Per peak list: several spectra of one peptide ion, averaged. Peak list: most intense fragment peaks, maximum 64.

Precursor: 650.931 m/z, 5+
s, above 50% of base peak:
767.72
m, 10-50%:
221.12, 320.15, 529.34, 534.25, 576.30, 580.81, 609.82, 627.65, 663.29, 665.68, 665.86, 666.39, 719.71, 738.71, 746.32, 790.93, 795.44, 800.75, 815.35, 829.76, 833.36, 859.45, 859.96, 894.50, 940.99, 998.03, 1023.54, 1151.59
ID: TFAVDETSVSGYIYHHLLGHEVEHQIIR (confidence 99%)
Explained intensity: 85%
Order taken from the database: T1-A3, V4-D5, Y12-I13, H16-L17, L18-G19, Q25-R28
Assigned peaks: 221.12 a2, 320.15 b3, 529.34 y4, 534.25 b5, 580.81 y9++, 627.65 y15+++, 663.29 b6, 665.86 y11++, 666.39 y5, 719.71 y17+++, 738.71 y18+++, 746.32 b7-H2O, 767.72 y19+++, 790.93 y13++, 795.44 y6, 800.75 y20+++, 829.76 y21+++, 833.36 b8-H2O, 859.45 y14++, 859.96 y14++ iso1, 894.50 y7, 940.99 y15++, 1023.54 y8

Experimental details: Species sampled: Zea mays. For these spectra the fragmentation method was CID.